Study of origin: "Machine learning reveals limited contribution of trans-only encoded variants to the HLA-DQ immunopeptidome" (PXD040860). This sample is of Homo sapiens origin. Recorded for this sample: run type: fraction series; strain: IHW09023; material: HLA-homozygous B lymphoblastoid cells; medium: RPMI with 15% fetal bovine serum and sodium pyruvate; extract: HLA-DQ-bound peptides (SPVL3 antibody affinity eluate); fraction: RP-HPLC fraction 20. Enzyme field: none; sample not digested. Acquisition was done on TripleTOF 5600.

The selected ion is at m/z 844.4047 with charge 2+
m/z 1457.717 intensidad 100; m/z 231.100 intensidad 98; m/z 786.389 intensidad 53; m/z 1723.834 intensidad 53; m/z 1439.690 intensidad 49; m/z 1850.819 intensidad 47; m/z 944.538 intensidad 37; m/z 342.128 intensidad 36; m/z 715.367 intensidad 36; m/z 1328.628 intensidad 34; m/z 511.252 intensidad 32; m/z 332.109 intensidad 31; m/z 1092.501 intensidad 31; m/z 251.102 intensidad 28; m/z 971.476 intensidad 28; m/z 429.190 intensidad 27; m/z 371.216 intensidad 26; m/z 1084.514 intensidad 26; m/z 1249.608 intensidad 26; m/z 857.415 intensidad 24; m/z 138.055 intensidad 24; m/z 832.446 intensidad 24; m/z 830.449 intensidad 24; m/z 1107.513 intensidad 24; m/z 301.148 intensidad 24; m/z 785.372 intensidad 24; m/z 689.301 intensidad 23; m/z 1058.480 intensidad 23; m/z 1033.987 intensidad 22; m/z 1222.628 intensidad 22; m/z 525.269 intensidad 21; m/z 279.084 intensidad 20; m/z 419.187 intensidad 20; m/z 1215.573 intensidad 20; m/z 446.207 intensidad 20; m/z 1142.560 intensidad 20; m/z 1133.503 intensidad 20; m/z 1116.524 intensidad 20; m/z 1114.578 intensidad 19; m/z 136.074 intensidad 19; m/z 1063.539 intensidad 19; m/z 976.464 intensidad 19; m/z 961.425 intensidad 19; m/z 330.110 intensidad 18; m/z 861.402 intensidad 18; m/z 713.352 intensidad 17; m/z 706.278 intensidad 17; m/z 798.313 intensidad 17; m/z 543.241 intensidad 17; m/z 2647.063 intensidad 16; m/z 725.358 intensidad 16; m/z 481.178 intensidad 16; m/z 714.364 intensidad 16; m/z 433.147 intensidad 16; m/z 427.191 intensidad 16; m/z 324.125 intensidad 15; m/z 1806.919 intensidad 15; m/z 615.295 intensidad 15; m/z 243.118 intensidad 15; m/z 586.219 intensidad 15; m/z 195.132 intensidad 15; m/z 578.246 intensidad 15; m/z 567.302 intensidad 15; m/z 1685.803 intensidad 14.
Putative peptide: ESDLEIDKEGVIEPD
Posterior probability: 0.90
Error: +6.7 ppm
Share of listed intensity explained: 24%
Cleavages seen: 5 of 14
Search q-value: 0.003
Measured neutral mass: 1686.795 Da
Stretches of unproven order: E1-D3, L4-E5, I6-G10, I12-E13, P14-D15
Peaks accounted for: {"y2": 231.100, "y10": 1114.578, "b3": 332.109, "b10": 1116.524, "b11": 1215.573, "b13": 1457.717, "y3-18": 342.128, "b4-18": 427.191, "b13-18": 1439.690}